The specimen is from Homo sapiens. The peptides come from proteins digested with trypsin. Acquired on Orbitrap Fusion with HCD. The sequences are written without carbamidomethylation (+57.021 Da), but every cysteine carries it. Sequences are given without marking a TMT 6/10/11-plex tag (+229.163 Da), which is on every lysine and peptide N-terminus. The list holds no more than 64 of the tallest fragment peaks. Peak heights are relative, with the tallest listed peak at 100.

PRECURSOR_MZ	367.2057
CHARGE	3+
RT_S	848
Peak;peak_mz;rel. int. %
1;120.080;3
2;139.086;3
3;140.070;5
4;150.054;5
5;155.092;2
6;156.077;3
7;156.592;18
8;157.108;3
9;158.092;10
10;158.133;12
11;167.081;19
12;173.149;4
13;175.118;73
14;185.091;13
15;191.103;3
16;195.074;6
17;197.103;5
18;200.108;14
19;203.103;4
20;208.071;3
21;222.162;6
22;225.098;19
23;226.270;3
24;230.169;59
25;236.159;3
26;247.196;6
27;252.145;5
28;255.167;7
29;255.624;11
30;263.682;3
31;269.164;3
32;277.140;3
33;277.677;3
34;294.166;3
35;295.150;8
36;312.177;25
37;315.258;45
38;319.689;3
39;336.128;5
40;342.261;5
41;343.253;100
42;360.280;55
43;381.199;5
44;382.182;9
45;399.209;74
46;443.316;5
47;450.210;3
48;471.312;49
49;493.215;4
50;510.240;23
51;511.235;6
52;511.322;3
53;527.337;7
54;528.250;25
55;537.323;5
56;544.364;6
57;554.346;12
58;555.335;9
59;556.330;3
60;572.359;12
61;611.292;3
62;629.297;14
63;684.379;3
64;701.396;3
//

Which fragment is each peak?
156.592: y2^2
157.108: y1-18
158.092: y1-17
175.118: y1
191.103: y3-18^2
197.103: internal SH-28
200.108: y3^2
225.098: internal SH
230.169: tag ion
255.624: y4-18^2
294.166: y2-18
295.150: y2-17
312.177: y2
315.258: a1
343.253: b1
381.199: y3-18
382.182: y3-17
399.209: y3
443.316: a2
471.312: b2
510.240: y4-18
528.250: y4
544.364: a3
554.346: b3-18
555.335: b3-17
572.359: b3
611.292: y5-18
629.297: y5
684.379: b4-17
701.396: b4

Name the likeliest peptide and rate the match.
#1 IQTESHR, 99%

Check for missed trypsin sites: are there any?
No.